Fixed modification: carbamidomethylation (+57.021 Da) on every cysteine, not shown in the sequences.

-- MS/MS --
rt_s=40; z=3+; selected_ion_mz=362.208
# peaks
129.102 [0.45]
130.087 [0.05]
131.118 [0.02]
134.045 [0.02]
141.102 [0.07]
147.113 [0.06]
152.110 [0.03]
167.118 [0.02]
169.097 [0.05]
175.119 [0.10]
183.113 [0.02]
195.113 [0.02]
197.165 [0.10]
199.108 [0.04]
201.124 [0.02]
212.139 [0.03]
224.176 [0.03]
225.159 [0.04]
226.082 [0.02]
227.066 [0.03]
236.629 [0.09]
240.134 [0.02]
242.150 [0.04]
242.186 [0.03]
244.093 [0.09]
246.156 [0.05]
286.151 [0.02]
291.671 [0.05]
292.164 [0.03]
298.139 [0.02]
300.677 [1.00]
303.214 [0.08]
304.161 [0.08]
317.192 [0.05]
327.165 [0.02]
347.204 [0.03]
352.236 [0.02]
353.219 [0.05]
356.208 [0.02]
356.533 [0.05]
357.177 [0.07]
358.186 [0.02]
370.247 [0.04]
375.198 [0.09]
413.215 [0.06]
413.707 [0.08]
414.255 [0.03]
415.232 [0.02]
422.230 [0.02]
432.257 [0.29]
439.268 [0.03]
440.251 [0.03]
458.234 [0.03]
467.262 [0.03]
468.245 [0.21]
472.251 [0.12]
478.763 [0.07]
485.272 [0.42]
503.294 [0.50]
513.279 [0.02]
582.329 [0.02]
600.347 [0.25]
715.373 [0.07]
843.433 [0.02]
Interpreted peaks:
129.10 y1-H2O
130.09 y1-NH3
141.10 internal PA-CO
147.11 y1
152.11 y2^2+
169.10 internal PA
224.18 b2-H2O
225.16 b2-NH3
242.15 internal IQ
242.19 b2
244.09 internal QD
286.15 internal ER
292.16 y5-NH3^2+
298.14 internal PAE
300.68 y5^2+
303.21 y2
352.24 b3-H2O
353.22 b3-NH3
356.21 parent-H2O^3+
356.53 parent-NH3^3+
357.18 internal IQD
370.25 b3
413.22 y7-H2O^2+
413.71 y7-NH3^2+
415.23 y3-NH3
432.26 y3
467.26 b4-H2O
468.25 b4-NH3
478.76 y8^2+
485.27 b4
503.29 y4
582.33 b5
600.35 y5
715.37 y6
843.43 y7
Rank 1: KIQDPAERK
Reliability: 99%
Alternative assignments: -
Modifications: none
Molecular formula: C46H81N15O15
Intensity explained: 78%
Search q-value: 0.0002
Measured neutral mass: 1083.602 Da
Residues whose order the peaks leave open: none

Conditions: Protease for the digest: trypsin. Fragmentation = HCD.